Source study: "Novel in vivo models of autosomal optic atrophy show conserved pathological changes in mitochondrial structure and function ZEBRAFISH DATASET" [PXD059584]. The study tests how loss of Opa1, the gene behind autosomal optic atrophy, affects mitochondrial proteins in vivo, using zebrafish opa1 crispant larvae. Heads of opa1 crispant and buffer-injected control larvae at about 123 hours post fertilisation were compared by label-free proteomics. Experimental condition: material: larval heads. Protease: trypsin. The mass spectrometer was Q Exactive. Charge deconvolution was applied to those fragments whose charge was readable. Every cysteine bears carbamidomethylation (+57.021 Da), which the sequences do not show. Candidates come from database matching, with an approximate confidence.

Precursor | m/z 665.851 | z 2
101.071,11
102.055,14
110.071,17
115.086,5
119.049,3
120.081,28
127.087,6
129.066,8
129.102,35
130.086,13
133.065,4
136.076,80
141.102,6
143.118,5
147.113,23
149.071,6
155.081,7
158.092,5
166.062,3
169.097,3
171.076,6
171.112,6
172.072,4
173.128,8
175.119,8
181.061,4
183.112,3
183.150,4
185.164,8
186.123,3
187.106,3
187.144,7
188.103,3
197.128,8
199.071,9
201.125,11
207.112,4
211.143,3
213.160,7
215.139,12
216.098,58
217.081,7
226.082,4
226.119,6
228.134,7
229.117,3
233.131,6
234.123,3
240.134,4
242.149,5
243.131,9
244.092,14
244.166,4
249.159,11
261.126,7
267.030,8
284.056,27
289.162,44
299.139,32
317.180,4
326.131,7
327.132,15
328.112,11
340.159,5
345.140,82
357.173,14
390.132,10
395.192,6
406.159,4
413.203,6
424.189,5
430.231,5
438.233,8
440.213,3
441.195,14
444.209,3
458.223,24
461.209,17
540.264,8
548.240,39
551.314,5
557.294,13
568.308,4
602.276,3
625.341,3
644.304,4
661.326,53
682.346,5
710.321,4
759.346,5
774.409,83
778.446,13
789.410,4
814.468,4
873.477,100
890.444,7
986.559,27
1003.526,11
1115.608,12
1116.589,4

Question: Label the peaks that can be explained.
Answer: 175.119 y(1) | 289.162 y(3) | 461.209 y(5) | 548.240 y(6) | 661.326 y(7) | 774.409 y(8) | 873.477 y(9) | 986.559 y(10) | 1115.608 y(11) | 216.098 b(2) | 345.140 b(3) | 458.223 b(4) | 557.294 b(5) | 158.092 y(1)-NH3 | 644.304 y(7)-NH3 | 199.071 b(2)-NH3 | 327.132 b(3)-H2O | 328.112 b(3)-NH3 | 440.213 b(4)-H2O | 441.195 b(4)-NH3 | 540.264 b(5)-NH3 | 188.103 a(2) | 430.231 a(4) | 173.128 int LS-CO | 183.112 int LS-H2O | 185.164 int IV-CO | 201.125 int LS | 213.160 int IV | 215.139 int EI-CO | 226.082 int NE-H2O | 243.131 int EI | 244.092 int NE | 102.055 immonium E

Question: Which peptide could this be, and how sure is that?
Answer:
#1 TNEIVILSGDGGR [99%]

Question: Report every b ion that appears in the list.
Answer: b2, b3, b4 and b5.

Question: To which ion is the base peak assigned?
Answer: That's y(9) at m/z 873.477, in other words the last 9 residues (VILSGDGGR), charge 1+.